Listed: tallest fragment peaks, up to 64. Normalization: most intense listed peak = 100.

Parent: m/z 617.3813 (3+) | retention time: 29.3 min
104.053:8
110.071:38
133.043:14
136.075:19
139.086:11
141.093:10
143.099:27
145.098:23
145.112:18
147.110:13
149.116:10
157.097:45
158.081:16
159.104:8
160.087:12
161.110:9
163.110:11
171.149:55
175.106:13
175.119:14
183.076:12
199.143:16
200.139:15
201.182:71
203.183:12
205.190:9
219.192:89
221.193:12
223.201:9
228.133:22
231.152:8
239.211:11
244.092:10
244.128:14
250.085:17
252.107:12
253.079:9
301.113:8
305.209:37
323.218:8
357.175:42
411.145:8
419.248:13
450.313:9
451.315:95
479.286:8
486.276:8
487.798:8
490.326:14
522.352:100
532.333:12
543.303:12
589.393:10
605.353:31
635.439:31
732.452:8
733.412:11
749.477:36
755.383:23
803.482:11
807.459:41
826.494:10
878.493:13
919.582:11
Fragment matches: 451.315 = y1; 522.352 = y2; 635.439 = y3; 749.477 = y4; 919.582 = y6; 826.494 = y10²⁺; 199.143 = b2; 803.482 = b5; 732.452 = y4-NH3; 486.276 = b7-NH3²⁺; 171.149 = a2; 301.113 = int DQG; 589.393 = int VGK(itraq8); 605.353 = int GK(itraq8)D; 733.412 = int GK(itraq8)DQ; 305.209 = intact tag
Peptide: VVGK(itraq8)DQGLNLAK(itraq8)
Confidence: high, 99%
Other possibilities: none in contention
Formula: C68[13C]14H144N22[15N]2O23 | Calculated mass: 1849.1247 Da | Mass error: -1.4 ppm | Share of listed intensity explained: 36% | Bond coverage: 7 of 11 | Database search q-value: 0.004

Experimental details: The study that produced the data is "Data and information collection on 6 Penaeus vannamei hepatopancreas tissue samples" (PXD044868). The sample analysed here came from Penaeus vannamei. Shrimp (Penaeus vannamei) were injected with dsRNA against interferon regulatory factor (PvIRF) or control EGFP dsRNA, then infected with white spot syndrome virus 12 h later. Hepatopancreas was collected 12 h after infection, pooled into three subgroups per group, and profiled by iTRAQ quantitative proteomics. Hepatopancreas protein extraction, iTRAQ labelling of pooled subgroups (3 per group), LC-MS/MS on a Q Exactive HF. Sample conditions: material: hepatopancreas; treatment: white spot syndrome virus infection; time: 12 h post infection. Enzymatic digestion was performed using trypsin. For these measurements the instrument was Q Exactive HF.